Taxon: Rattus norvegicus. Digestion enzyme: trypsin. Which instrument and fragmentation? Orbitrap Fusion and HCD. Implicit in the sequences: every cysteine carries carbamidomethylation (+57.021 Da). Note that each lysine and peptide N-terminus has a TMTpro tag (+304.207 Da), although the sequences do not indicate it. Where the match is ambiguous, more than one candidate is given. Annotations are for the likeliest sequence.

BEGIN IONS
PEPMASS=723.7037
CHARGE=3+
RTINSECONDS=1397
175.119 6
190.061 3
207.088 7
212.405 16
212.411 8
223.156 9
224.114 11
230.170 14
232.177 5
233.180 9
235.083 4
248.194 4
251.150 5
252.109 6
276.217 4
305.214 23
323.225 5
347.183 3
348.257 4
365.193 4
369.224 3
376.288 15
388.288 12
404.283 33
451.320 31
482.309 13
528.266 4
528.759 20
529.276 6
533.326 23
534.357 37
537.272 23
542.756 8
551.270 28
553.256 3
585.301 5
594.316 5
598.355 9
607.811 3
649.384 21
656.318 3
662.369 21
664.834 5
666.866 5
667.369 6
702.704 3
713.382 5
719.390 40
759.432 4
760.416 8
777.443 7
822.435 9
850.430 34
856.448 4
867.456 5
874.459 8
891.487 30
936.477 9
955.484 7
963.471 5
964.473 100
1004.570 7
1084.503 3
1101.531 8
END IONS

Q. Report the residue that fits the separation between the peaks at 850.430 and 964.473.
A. Observed difference: 114.043. Matching residue: asparagine (N). Residue mass: 114.043.

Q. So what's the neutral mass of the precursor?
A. 2168.089 Da, from (m/z − 1.00728) × 3.

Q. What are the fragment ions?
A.
ion	m/z
internal HI-28	223.156
internal NH-28	224.114
internal HI	251.150
internal NH	252.109
cleaved tag	305.214
internal NHI	365.193
a1	376.288
b1	404.283
y1	451.320
b2	533.326
y2-64	534.357
b7-17^2	542.756
b7^2	551.270
y7-18^2	594.316
y2	598.355
b8^2	607.811
y3-64	649.384
b9-17^2	656.318
b3	662.369
b9^2	664.834
y3	713.382
b4	719.390
y4-64	777.443
a5	822.435
b5	850.430
y5-64	891.487
a6	936.477
y5	955.484
b6	964.473
y6-64	1004.570
b7-17	1084.503
b7	1101.531

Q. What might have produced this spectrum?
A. VEEGMNHINQDM[Oxidation]K
Confidence: 0.99

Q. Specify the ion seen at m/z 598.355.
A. At m/z 598.355: y2, corresponding to the last 2 residues (MK), charge 1+.

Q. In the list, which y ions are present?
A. y1, y2, y3 and y5.